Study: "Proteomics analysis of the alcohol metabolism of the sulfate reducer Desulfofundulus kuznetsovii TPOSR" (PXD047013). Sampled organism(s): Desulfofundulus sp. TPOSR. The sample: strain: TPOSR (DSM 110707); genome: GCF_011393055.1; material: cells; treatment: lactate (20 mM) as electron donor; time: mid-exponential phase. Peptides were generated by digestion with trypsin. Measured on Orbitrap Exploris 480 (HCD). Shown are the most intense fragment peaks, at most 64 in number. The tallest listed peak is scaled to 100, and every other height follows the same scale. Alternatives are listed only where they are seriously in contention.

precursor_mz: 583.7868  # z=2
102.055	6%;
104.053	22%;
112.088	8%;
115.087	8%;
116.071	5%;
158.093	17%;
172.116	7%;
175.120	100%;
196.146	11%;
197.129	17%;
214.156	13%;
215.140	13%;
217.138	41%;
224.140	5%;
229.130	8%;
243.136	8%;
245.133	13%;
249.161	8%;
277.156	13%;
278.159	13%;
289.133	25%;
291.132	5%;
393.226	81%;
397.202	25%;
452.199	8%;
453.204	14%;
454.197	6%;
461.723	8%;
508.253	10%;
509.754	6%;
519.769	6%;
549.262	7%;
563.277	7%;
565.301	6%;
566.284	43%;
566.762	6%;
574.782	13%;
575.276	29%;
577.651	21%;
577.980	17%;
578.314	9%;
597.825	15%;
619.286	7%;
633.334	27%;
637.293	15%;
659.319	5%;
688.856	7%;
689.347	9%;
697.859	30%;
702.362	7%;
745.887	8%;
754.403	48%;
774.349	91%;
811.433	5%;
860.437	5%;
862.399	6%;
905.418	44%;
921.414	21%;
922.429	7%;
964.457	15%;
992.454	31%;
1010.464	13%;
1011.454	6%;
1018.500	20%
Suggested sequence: MLEREDFAR - 99%
Calculated mass: 1165.5550 Da | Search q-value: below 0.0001 | Stretches of unproven order: M1-L2
Annotated peaks: 102.06 immonium E | 104.05 immonium M | 112.09 immonium R-NH3 | 158.09 y1-NH3 | 175.12 y1 | 215.14 int. LE-CO | 217.14 a2 | 229.13 y2-NH3 | 243.14 int. LE | 245.13 b2 | 393.23 y3 | 397.20 y6(2+) | 461.72 y7(2+) | 508.25 y4 | 509.75 y8-NH3(2+) | 574.78 precursor-H2O(2+) | 575.28 precursor-NH3(2+) | 619.29 y5-H2O | 637.29 y5 | 659.32 b5 | 774.35 b6 | 905.42 y7-NH3 | 921.41 b7 | 964.46 a8 | 992.45 b8 | 1018.50 y8-NH3